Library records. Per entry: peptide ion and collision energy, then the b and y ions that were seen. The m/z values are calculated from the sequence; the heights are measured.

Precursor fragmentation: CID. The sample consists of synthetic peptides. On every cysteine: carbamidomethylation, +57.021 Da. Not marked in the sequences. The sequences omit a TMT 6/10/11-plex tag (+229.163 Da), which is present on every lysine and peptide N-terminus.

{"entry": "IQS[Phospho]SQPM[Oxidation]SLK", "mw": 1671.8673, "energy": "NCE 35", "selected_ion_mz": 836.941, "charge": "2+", "mz": [343.254, 376.276, 471.313, 474.773, 489.360, 576.392, 601.788, 638.311, 665.817, 723.427, 725.343, 820.480, 853.402, 948.539, 950.455, 1035.571, 1097.490, 1184.522, 1202.569, 1297.606, 1330.628], "intensity": [25, 52, 23, 4, 20, 18, 8, 4, 5, 9, 10, 100, 43, 14, 3, 58, 2, 8, 9, 7, 1], "label": ["b1", "y1", "b2", "y6 2+", "y2", "y3", "y8 2+", "b3", "y9 2+", "y4", "b4", "y5", "b5", "y6", "b6", "y7", "b7", "b8", "y8", "b9", "y9"]}

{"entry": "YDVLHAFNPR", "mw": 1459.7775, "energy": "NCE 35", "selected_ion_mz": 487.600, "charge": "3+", "mz": [175.119, 272.172, 302.664, 371.193, 386.215, 393.234, 427.735, 429.240, 464.758, 477.269, 508.260, 533.283, 534.783, 538.292, 595.314, 604.320, 607.329, 643.840, 720.413, 741.379, 857.472], "intensity": [16, 8, 3, 100, 15, 11, 7, 97, 38, 49, 44, 61, 21, 13, 18, 93, 48, 25, 89, 20, 23], "label": ["y1", "y2", "y5 2+", "y6 2+", "y3", "b1", "y7 2+", "b5 2+", "b6 2+", "y8 2+", "b2", "y4", "y9 2+", "b7 2+", "b8 2+", "y5", "b3", "b9 2+", "b4", "y6", "b5"]}

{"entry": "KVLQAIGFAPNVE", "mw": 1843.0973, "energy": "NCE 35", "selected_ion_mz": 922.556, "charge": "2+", "mz": [458.225, 529.262, 556.384, 584.895, 587.428, 658.429, 676.330, 686.497, 693.947, 733.352, 742.474, 799.581, 846.436, 849.029, 927.639, 998.676, 1045.531, 1111.760, 1158.615, 1168.782, 1315.850, 1386.887, 1483.940, 1597.983], "intensity": [37, 14, 7, 23, 7, 20, 4, 11, 100, 10, 9, 47, 13, 60, 2, 11, 2, 26, 1, 9, 20, 51, 1, 1], "label": ["y4", "y5", "b6 2+", "b7 2+", "b1", "b8 2+", "y6", "b2", "b9 2+", "y7", "b10 2+", "b3", "y8", "b12 2+", "b4", "b5", "y10", "b6", "y11", "b7", "b8", "b9", "b10", "b11"]}

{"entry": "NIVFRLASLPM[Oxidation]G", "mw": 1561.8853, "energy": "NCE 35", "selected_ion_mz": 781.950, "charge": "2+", "mz": [320.127, 344.213, 457.297, 556.366, 565.848, 622.390, 670.916, 744.434, 1043.656, 1106.603, 1243.772], "intensity": [50, 17, 17, 17, 33, 83, 33, 33, 33, 17, 100], "label": ["y3", "b1", "b2", "b3", "b8 2+", "b9 2+", "b10 2+", "b11 2+", "b7", "y10", "b9"]}

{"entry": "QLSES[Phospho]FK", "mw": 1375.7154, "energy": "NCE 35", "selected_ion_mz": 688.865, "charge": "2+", "mz": [358.229, 376.276, 471.313, 523.344, 558.345, 819.385, 854.386, 906.417, 1001.454, 1019.501], "intensity": [31, 47, 35, 100, 18, 2, 3, 14, 4, 17], "label": ["b1", "y1", "b2", "y2", "b3", "y4", "b5", "y5", "b6", "y6"]}

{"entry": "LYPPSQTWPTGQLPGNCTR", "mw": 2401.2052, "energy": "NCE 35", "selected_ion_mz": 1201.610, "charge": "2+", "mz": [343.254, 436.197, 506.318, 550.240, 603.370, 607.262, 704.314, 787.455, 817.398, 900.428, 915.514, 945.457, 948.955, 1002.479, 1016.561, 1030.486, 1103.526, 1202.641, 1386.658, 1400.741, 1457.763, 1487.706, 1585.821, 1615.765, 1698.905, 1702.797, 1799.849, 1852.979, 1896.902], "intensity": [5, 1, 39, 2, 3, 3, 41, 3, 10, 4, 7, 2, 100, 8, 13, 13, 4, 2, 15, 3, 2, 12, 8, 2, 17, 5, 13, 2, 69], "label": ["b1", "y3", "b2", "y4", "b3", "y5", "y6", "b5", "y7", "y16 2+", "b6", "y8", "y17 2+", "y9", "b7", "y18 2+", "y10", "b8", "y12", "b10", "b11", "y13", "b12", "y14", "b13", "y15", "y16", "b15", "y17"]}

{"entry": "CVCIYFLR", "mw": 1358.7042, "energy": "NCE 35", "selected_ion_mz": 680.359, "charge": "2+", "mz": [288.203, 299.671, 390.201, 435.271, 436.228, 489.269, 598.335, 649.300, 711.419, 762.384, 871.449, 925.447, 970.518, 1072.516, 1185.600], "intensity": [5, 4, 41, 9, 2, 25, 17, 63, 12, 87, 47, 100, 57, 77, 35], "label": ["y2", "y4 2+", "b1", "y3", "y6 2+", "b2", "y4", "b3", "y5", "b4", "y6", "b5", "y7", "b6", "b7"]}

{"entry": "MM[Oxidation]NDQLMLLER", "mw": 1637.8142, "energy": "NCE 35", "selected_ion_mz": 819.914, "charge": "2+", "mz": [361.211, 737.316, 902.513, 1109.499, 1464.710], "intensity": [12, 50, 100, 12, 12], "label": ["b1", "b4", "y7", "b7", "b10"]}

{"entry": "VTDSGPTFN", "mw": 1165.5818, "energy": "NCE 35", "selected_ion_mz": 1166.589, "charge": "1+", "mz": [329.239, 430.286, 478.230, 535.251, 545.313, 622.283, 632.345, 689.367, 786.419, 838.358, 887.467, 1034.536], "intensity": [2, 8, 2, 1, 100, 2, 27, 35, 4, 5, 29, 90], "label": ["b1", "b2", "y4", "y5", "b3", "y6", "b4", "b5", "b6", "y8", "b7", "b8"]}

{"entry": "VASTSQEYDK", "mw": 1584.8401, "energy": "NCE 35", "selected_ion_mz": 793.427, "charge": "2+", "mz": [329.239, 376.276, 400.276, 487.308, 491.303, 550.277, 588.355, 593.793, 629.312, 654.366, 675.387, 783.409, 803.446, 911.467, 932.489, 998.499, 1095.552, 1099.547, 1186.579, 1210.579, 1257.616], "intensity": [24, 75, 17, 13, 11, 4, 18, 3, 4, 19, 11, 41, 4, 8, 26, 19, 14, 14, 24, 100, 35], "label": ["b1", "y1", "b2", "b3", "y2", "y7 2+", "b4", "y8 2+", "y9 2+", "y3", "b5", "y4", "b6", "y5", "b7", "y6", "b8", "y7", "y8", "b9", "y9"]}

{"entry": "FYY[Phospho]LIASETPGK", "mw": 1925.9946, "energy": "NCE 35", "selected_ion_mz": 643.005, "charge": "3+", "mz": [188.642, 265.679, 316.202, 376.276, 377.239, 424.240, 433.297, 459.758, 516.300, 530.350, 540.302, 572.842, 631.398, 760.440, 775.889, 783.332, 847.472, 896.416, 1009.500, 1080.537, 1167.569, 1296.611, 1397.659], "intensity": [1, 9, 8, 31, 4, 3, 18, 3, 3, 100, 2, 7, 73, 3, 4, 4, 3, 9, 11, 21, 1, 2, 2], "label": ["y1 2+", "y3 2+", "y4 2+", "y1", "b1", "y6 2+", "y2", "y7 2+", "y8 2+", "y3", "b2", "y9 2+", "y4", "y5", "y11 2+", "b3", "y6", "b4", "b5", "b6", "b7", "b8", "b9"]}

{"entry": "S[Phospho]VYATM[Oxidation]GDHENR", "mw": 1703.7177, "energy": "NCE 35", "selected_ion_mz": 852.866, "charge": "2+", "mz": [289.162, 397.169, 418.204, 437.677, 488.201, 496.237, 523.720, 555.263, 605.251, 644.268, 654.786, 659.300, 670.290, 708.789, 727.312, 730.337, 765.810, 831.385, 874.347, 975.395, 978.421, 1035.442, 1046.432, 1150.469, 1209.495, 1287.528, 1308.564, 1416.570, 1530.613], "intensity": [8, 6, 3, 1, 2, 2, 5, 100, 3, 2, 6, 20, 7, 8, 11, 21, 13, 22, 3, 13, 5, 5, 14, 52, 13, 2, 8, 6, 3], "label": ["y2", "b1", "y3", "y7 2+", "y8 2+", "b2", "y9 2+", "y4", "y10 2+", "b9 2+", "y11 2+", "b3", "y5", "b10 2+", "y6", "b4", "b11 2+", "b5", "y7", "y8", "b6", "b7", "y9", "b8", "y10", "b9", "y11", "b10", "b11"]}

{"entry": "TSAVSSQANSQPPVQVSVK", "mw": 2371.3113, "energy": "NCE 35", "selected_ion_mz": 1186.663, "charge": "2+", "mz": [376.276, 418.250, 475.344, 489.287, 562.376, 588.355, 661.445, 675.387, 762.419, 789.503, 888.572, 890.478, 961.515, 985.624, 1075.558, 1082.677, 1162.590, 1210.736, 1290.649, 1297.768, 1411.811, 1482.848, 1583.823, 1610.906, 1697.938, 1711.881, 1784.970, 1810.950, 1884.039, 1997.050], "intensity": [5, 1, 3, 3, 10, 9, 4, 5, 4, 6, 1, 8, 7, 7, 9, 100, 10, 1, 60, 6, 7, 5, 4, 2, 4, 2, 4, 5, 1, 4], "label": ["y1", "b2", "y2", "b3", "y3", "b4", "y4", "b5", "b6", "y5", "y6", "b7", "b8", "y7", "b9", "y8", "b10", "y9", "b11", "y10", "y11", "y12", "b14", "y13", "y14", "b15", "y15", "b16", "y16", "b18"]}